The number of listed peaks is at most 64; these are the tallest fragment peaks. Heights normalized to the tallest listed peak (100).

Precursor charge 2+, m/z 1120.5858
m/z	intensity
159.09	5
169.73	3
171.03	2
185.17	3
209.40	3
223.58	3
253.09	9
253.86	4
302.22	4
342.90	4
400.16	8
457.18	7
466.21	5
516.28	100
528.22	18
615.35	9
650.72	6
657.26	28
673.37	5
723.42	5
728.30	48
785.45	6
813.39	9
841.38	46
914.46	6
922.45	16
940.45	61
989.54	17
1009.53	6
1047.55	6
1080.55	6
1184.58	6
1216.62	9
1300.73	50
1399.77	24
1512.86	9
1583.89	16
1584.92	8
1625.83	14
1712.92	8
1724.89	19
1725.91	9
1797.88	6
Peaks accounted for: 516.28 = y5, 615.35 = y6, 989.54 = y9, 1300.73 = y12, 1399.77 = y13, 1512.86 = y14, 1583.89 = y15, 400.16 = b3, 457.18 = b4, 528.22 = b5, 657.26 = b6, 728.30 = b7, 841.38 = b8, 940.45 = b9, 1625.83 = b15, 1724.89 = b16, 1047.55 = b20²⁺, 922.45 = b9-H2O, 813.39 = a8, 253.09 = internal-DH
Likeliest peptide: FDHGAEAIVPTLFNLVPNSAK
ID confidence: confident
Competing matches: nothing close
Modified residues: none | Error: -3.0 ppm | Bonds covered: 11 of 20 | Organism: Homo sapiens

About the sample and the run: Origin (species): Homo sapiens. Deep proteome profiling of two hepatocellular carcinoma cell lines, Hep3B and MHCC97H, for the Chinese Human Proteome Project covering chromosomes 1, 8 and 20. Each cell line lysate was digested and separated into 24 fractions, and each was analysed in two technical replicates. Sample details: run type: fraction series; strain: Hep3B; material: cells; health: hepatocellular carcinoma; method: Q Exactive, data-dependent LC-MS/MS; fraction: fraction 18. The spectra were recorded with HCD fragmentation.